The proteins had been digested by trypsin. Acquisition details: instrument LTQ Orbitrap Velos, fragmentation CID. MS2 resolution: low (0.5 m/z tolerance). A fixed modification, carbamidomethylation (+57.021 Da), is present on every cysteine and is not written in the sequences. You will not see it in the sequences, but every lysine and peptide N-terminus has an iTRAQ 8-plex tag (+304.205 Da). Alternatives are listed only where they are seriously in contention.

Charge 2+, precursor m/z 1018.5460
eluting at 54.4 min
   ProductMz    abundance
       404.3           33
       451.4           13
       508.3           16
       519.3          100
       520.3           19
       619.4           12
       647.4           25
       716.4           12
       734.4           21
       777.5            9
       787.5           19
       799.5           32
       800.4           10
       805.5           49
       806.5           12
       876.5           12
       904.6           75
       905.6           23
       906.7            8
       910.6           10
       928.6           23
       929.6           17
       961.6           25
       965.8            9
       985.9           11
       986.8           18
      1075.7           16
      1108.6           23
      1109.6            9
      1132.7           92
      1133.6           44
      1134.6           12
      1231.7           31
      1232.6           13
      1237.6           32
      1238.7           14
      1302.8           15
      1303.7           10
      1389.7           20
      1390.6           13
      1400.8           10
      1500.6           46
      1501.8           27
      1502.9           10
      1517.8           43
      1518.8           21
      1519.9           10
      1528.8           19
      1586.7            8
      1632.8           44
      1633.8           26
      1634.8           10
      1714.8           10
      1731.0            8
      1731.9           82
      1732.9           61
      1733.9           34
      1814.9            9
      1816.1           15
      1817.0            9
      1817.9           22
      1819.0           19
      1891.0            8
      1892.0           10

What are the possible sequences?
1. VDQSAVGFEYQGK [99%]

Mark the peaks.
519.3,b2+
1132.7,y7+
904.6,b6+
805.5,b5+
1133.6,y7+ isotope
1632.8,y12+
1517.8,y11+
404.3,b1+
799.5,y4+
1237.6,b9+
1231.7,y8+
1633.8,y12+ isotope
961.6,b7+
647.4,b3+
905.6,b6+ isotope
1108.6,b8+
928.6,y5+
1518.8,y11+ isotope
734.4,b4+
1389.7,y10+
1528.8,b11+
520.3,b2+ isotope
787.5,b5-H2O+
929.6,y5+ isotope
508.3,y2+
1075.7,y6+
1302.8,y9+
1238.7,b9+ isotope
1232.6,y8+ isotope
1390.6,y10+ isotope
451.4,y1+
806.5,b5+ isotope
716.4,b4-H2O+
619.4,a3+ or y3-NH3+
876.5,a6+
1303.7,y9+ isotope
910.6,y5-H2O+
800.4,y4+ isotope
1400.8,b10+
777.5,a5+
1109.6,b8+ isotope